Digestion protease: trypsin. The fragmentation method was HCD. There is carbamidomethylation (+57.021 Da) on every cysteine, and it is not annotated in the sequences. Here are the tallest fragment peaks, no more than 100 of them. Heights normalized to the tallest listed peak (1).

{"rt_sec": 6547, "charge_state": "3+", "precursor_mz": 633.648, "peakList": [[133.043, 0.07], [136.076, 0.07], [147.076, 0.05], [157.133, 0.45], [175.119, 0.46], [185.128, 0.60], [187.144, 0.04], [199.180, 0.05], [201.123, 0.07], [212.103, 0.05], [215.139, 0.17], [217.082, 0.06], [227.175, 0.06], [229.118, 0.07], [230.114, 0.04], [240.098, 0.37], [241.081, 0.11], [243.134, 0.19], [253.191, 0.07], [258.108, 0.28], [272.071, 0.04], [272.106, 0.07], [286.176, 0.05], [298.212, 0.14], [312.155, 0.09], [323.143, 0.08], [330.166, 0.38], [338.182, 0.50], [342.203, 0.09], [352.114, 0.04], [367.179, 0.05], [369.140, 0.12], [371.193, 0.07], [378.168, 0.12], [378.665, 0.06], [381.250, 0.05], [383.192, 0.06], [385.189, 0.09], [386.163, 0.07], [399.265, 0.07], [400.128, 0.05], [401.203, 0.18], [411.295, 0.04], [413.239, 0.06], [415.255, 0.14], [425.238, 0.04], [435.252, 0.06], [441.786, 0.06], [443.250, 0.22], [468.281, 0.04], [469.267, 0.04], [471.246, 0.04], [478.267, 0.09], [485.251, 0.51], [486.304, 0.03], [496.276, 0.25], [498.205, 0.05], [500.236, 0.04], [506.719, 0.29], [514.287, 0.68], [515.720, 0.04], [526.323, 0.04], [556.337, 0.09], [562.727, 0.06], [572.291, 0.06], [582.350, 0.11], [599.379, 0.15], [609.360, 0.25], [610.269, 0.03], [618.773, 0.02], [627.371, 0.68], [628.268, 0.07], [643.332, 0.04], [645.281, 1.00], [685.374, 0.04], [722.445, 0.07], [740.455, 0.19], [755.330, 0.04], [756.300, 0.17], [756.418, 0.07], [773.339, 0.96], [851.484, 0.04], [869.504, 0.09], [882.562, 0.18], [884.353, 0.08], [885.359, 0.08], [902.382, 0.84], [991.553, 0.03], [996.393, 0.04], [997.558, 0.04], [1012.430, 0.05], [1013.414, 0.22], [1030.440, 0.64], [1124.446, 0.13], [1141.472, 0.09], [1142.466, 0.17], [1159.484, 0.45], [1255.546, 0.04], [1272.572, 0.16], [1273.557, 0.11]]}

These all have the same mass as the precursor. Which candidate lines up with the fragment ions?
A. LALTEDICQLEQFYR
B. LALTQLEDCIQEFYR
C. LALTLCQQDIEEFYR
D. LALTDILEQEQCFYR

Chosen: D (LALTDILEQEQCFYR).

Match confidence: confident
Marked peaks: Imm-C(cam) = 133.043 | Imm-Y = 136.076 | a2 = 157.133 | y1 = 175.119 | b2 = 185.128 | internal LT-28 = 187.144 | internal IL-28 = 199.180 | internal DI-28 = 201.123 | internal LT = 215.139 | internal TD = 217.082 | internal IL = 227.175 | internal DI = 229.118 | internal EQ-28 = 230.114 | internal EQ-18 = 240.098 | internal LE = 243.134 | internal EQ = 258.108 | internal ALT = 286.176 | b3 = 298.212 | internal LTD-18 = 312.155 | y4(2+) = 323.143 | internal LTD = 330.166 | y2 = 338.182 | internal DIL = 342.203 | internal LEQ = 371.193 | b4-18 = 381.250 | internal ALTD = 401.203 | internal LTDI = 443.250 | internal DILE = 471.246 | y3 = 485.251 | b5-18 = 496.276 | internal LEQE = 500.236 | y7-18(2+) = 506.719 | b5 = 514.287 | y7(2+) = 515.720 | a6 = 599.379 | b6-18 = 609.360 | b6 = 627.371 | y9-17(2+) = 628.268 | y4 = 645.281 | b7-18 = 722.445 | b7 = 740.455 | y5 = 773.339 | b8-18 = 851.484 | b8 = 869.504 | y6-17 = 885.359 | y6 = 902.382 | b9 = 997.558 | y7-18 = 1012.430 | y7-17 = 1013.414 | y7 = 1030.440 | y8-18 = 1141.472 | y8-17 = 1142.466 | y8 = 1159.484 | y9-17 = 1255.546 | y9 = 1272.572